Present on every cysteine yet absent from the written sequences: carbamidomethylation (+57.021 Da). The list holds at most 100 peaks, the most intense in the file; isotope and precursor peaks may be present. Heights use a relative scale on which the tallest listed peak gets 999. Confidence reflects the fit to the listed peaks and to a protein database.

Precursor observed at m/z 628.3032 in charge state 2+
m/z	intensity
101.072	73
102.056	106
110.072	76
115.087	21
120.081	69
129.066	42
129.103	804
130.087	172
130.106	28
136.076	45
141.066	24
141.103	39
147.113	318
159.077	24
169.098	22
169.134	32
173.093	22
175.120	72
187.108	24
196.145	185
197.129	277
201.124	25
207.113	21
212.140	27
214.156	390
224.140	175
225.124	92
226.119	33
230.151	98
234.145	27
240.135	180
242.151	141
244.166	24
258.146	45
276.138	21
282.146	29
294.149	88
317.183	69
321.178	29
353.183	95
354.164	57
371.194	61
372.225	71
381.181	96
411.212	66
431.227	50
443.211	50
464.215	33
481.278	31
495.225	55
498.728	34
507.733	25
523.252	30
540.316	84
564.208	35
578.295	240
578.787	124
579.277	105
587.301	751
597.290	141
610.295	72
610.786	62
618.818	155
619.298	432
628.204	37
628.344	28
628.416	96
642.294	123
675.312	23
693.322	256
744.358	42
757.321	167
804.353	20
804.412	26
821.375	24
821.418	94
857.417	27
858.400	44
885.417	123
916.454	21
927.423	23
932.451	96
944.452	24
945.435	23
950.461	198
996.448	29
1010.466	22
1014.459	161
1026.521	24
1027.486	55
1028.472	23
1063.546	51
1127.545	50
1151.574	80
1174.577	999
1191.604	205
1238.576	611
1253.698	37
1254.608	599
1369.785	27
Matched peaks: a1 (101.072), immonium E (102.056), immonium F (120.081), y1-H2O (129.103), y1-NH3 (130.087), y1-H2O M+1 (130.106), y1 (147.113), a2 (214.156), b2-H2O (224.140), b2-NH3 (225.124), y2-CH4SO (230.151), b2 (242.151), y2-H2O (276.138), y2 (294.149), y3-CH4SO (317.183), b3-H2O (353.183), b3-NH3 (354.164), b3 (371.194), y3 (381.181), y7-CH4SO^2 (411.212), y4-CH4SO (431.227), y7^2 (443.211), b4-H2O (481.278), y4 (495.225), y8-H2O^2 (498.728), y8^2 (507.733), y5-CH4SO (578.295), b5-NH3 (597.290), prec-H2O^2 (619.298), y5 (642.294), y6-CH4SO (693.322), b6-NH3 (744.358), y6 (757.321), y7-CH4SO (821.418), b7-H2O (857.417), b7-NH3 (858.400), y7 (885.417), b8-H2O (944.452), b8-NH3 (945.435), y8-CH4SO (950.461), y8-H2O (996.448), y8 (1014.459), y9-CH4SO (1063.546), y9 (1127.545)
First choice: QLEKDFNSM[Oxidation]K
Confidence in the match: 99%
PTMs: oxidation on M9; Theoretical neutral mass: 1254.5914 Da; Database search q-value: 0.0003; Protein match: Large ribosomal subunit protein uL3 (Rpl3, P27659); Position in protein: 145-154; Precursor neutral mass: 1254.592 Da

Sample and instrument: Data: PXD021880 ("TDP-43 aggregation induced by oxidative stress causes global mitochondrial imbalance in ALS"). Sample from Mus musculus. The sample was digested using trypsin. The instrument was Q Exactive HF. These are deconvoluted peaks, so an ion of higher charge, the precursor included, can appear at its 1+ m/z.